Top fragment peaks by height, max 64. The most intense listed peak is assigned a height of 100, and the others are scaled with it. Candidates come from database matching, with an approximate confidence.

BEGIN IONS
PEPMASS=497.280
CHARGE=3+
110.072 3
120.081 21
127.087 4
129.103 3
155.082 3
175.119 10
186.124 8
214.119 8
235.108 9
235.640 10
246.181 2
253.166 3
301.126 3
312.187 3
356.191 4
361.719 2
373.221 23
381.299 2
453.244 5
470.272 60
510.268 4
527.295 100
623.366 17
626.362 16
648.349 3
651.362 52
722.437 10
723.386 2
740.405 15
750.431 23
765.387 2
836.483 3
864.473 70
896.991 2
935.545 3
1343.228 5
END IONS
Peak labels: y1 175.12, y3 373.22, y4 470.27, y4^2+ 235.64, y5 527.30, y6 626.36, y7 740.41, b5 651.36, b6 750.43, b7 864.47, y3-NH3 356.19, y4-NH3 453.24, y5-NH3 510.27, y7-NH3 723.39, b2-NH3 253.17, b2-NH3^2+ 127.09, a5 623.37, a6 722.44, a7 836.48, internal GP 155.08, internal VN-CO 186.12, internal VN 214.12, internal FS 235.11, imm(F) 120.08
Leading candidate: LRFSFVNVGPPTR 99%
Modifications: none; Calculated mass: 1488.8201 Da; Bonds covered: 7 of 12; Measured neutral mass: 1488.818 Da

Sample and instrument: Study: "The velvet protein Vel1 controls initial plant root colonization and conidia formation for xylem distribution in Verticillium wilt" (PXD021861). Organism(s): Verticillium dahliae JR2. Sample details: strain: JR2; material: mycelium; medium: potato dextrose medium; time: 72 h growth; extract: GFP-Trap affinity pull-down. Protein cleavage by trypsin. MS instrument: Q Exactive HF. Note that fragments of known charge are reported as if singly charged.